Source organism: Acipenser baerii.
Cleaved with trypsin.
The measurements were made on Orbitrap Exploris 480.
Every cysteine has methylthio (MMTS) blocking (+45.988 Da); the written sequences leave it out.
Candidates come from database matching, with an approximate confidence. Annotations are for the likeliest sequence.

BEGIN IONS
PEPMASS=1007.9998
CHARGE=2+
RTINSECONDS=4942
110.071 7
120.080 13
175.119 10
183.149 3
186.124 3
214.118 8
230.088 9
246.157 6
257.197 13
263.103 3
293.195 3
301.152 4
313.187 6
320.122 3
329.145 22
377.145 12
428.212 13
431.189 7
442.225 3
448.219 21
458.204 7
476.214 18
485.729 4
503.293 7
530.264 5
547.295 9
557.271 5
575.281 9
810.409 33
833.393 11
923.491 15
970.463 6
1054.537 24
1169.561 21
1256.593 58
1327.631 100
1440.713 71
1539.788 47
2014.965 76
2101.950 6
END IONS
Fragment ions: 120.080 (immonium F); 175.119 (y1); 214.118 (internal-GGV); 246.157 (y2); 263.103 (b2); 313.187 (internal-GGVV); 320.122 (b3); 329.145 (internal-DGGV); 377.145 (b4); 448.219 (a5); 458.204 (b5-18); 476.214 (b5); 503.293 (y5); 557.271 (b6-18); 575.281 (b6); 810.409 (y8); 923.491 (y9); 1054.537 (y10); 1169.561 (y11); 1256.593 (y12); 1327.631 (y13); 1440.713 (y14); 1539.788 (y15)
Sequences that fit:
1) FDGGVVIASDMLGSYGSLAR (0.99)
Chemical formula: C88H139N23O29S | Theoretical neutral mass: 2013.9830 Da | Precursor error: +1.0 ppm | Cleavages seen: 14 of 19 | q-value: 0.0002 | Order not shown by the fragments: F1-D2, G13-Y15, G16-L18